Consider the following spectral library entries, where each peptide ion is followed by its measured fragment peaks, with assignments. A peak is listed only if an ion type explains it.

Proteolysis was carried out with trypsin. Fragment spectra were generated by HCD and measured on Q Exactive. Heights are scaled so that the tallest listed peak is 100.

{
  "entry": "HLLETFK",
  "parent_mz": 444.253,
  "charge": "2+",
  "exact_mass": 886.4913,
  "msms": [[110.0718,100,"Imm-H"],[120.0812,44,"Imm-F"],[129.1026,33,"y1-H2O"],[130.0866,27,"y1-NH3"],[147.1130,38,"y1"],[215.1381,5,"int LE-CO"],[223.1555,45,"a2"],[227.1750,5,"int LL"],[243.1341,10,"int LE"],[251.1505,49,"b2"],[294.1820,18,"y2"],[344.1801,4,"int LET"],[346.2244,10,"b3-H2O"],[364.2353,6,"b3"],[395.2298,15,"y3"],[435.2459,4,"prec-H2O²⁺"],[493.2774,10,"b4"],[524.2751,8,"y4"],[566.3293,3,"a5"],[576.3156,14,"b5-H2O"],[594.3240,13,"b5"],[637.3557,33,"y5"],[723.3757,4,"b6-H2O"],[741.3856,5,"b6"],[750.4388,30,"y6"]]
}
Match confidence: 0.90
Also possible: HIIETFK - 0.05

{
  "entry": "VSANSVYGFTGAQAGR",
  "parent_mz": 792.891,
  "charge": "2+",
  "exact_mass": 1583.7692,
  "msms": [[136.0760,3,"Imm-Y"],[169.0968,5,"b2-H2O"],[175.1198,5,"y1"],[187.1077,7,"b2"],[240.1347,7,"b3-H2O"],[255.1088,4,"int SAN-H2O"],[273.1200,9,"int SAN"],[301.1501,4,"int NSV"],[303.1778,4,"y3"],[360.1526,3,"int SANS"],[372.1870,6,"b4"],[414.2024,3,"y4-NH3"],[431.2304,5,"y4"],[441.2101,14,"b5-H2O"],[442.2005,5,"b5-NH3"],[459.2181,8,"b5"],[502.2728,4,"y5"],[540.2749,6,"b6-H2O"],[558.2874,5,"b6"],[559.2971,12,"y6"],[660.3444,19,"y7"],[807.4087,14,"y8"],[864.4328,62,"y9"],[1027.4966,100,"y10"],[1126.5647,21,"y11"],[1213.5994,16,"y12"],[1327.6342,6,"y13"]]
}
Match confidence: 0.99

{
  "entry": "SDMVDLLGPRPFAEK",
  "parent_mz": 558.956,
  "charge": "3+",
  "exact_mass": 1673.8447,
  "msms": [[104.0534,100,"Imm-M"],[120.0813,42,"Imm-F"],[129.1026,32,"y1-H2O"],[130.0868,36,"y1-NH3"],[147.1131,55,"y1"],[175.0717,45,"a2"],[201.1237,33,"int DL-CO"],[203.0665,63,"b2"],[229.1194,21,"int DL"],[258.1451,17,"y2-H2O"],[328.1883,18,"int VDL"],[334.1074,22,"b3"],[346.1439,33,"int DMV"],[451.2502,17,"y8²⁺"],[507.7906,21,"y9²⁺"],[564.3346,42,"y10²⁺"],[621.8464,97,"y11²⁺"],[671.3813,73,"y12²⁺"],[736.9010,37,"y13²⁺"],[844.4680,22,"y7"],[901.4908,80,"y8"],[1014.5752,35,"y9"],[1242.6833,15,"y11"]]
}
Match confidence: 0.99